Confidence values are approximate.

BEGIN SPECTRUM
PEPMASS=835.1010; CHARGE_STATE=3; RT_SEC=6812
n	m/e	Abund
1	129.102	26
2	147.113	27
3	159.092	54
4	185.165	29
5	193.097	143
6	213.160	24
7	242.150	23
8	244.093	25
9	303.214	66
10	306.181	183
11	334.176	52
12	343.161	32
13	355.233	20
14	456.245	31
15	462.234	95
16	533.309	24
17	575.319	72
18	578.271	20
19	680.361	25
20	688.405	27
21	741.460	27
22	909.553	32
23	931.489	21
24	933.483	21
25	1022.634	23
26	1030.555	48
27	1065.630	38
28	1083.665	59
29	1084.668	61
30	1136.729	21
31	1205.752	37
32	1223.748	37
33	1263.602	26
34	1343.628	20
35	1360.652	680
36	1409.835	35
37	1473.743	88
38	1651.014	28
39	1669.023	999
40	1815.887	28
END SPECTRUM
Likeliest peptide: [Carbamidomethyl]-YLQLIENVIPSNEELIC[Carbamidomethyl]DKR (0.70)
Annotated peaks:
185.165: internal VI-CO
193.097: a(1)+
213.160: internal VI
242.150: internal LQ
244.093: internal EN
303.214: y(2)+
306.181: a(2)+
334.176: b(2)+
343.161: internal ENV
355.233: internal LQL
456.245: internal IENV
462.234: b(3)+
575.319: b(4)+
578.271: y(4)+
688.405: b(5)+
931.489: b(7)+
933.483: y(7)+
1030.555: b(8)+
1263.602: y(10)+
1343.628: y(11)-NH3+
1360.652: y(11)+
1473.743: y(12)+
1815.887: y(15)+

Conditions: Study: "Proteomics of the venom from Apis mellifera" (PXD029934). The sample was taken from Apis mellifera. Sample details: material: crude venom. The proteins were cleaved with trypsin. Tandem mass spectra were obtained on Q Exactive HF-X.